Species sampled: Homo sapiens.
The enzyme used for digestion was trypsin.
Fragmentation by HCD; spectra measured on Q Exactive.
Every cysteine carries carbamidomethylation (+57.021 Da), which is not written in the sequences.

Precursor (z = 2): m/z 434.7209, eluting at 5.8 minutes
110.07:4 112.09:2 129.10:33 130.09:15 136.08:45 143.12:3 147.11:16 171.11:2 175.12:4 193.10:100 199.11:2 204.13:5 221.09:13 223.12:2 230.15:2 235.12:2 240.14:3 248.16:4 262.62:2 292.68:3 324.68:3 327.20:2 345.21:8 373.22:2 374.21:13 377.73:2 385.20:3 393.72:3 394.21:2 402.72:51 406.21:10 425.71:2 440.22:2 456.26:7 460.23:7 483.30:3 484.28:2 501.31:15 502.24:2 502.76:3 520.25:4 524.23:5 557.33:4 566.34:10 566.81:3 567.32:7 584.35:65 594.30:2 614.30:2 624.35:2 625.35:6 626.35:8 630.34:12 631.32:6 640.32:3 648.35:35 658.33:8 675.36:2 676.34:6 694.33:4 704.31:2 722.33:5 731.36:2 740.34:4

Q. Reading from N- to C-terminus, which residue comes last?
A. Lysine, K.

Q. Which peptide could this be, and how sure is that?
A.
* GYM[+15.9949]RPTK [near certain]

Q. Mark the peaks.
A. 147.11 (y1) | 248.16 (y2) | 345.21 (y3) | 501.31 (y4) | 648.35 (y5) | 324.68 (y5^2) | 406.21 (y6^2) | 221.09 (b2) | 524.23 (b4) | 262.62 (b4^2) | 722.33 (b6) | 129.10 (y1-H2O) | 130.09 (y1-NH3) | 230.15 (y2-H2O) | 327.20 (y3-H2O) | 483.30 (y4-H2O) | 484.28 (y4-NH3) | 584.35 (y5-CH4SO) | 630.34 (y5-H2O) | 631.32 (y5-NH3) | 292.68 (y5-CH4SO^2) | 374.21 (y6-CH4SO^2) | 460.23 (b4-CH4SO) | 658.33 (b6-CH4SO) | 704.31 (b6-H2O) | 193.10 (a2) | 694.33 (a6) | 402.72 (prec-CH4SO^2) | 425.71 (prec-H2O^2) | 171.11 (int. PT-CO) | 199.11 (int. PT) | 502.24 (int. M[+15.9949]RPT) | 112.09 (immonium R-NH3) | 136.08 (immonium Y)

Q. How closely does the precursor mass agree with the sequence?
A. Expected m/z 434.7209; deviation 0.0 ppm.

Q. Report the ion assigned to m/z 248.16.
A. The signal at m/z 248.16 corresponds to y2, namely the last 2 residues (TK), charge 1+.

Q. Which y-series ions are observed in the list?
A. y1, y2, y3, y4, y5 and y6.

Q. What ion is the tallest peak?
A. The ion observed at m/z 193.10 is a2. It represents the first 2 residues (GY), charge 1+, minus CO.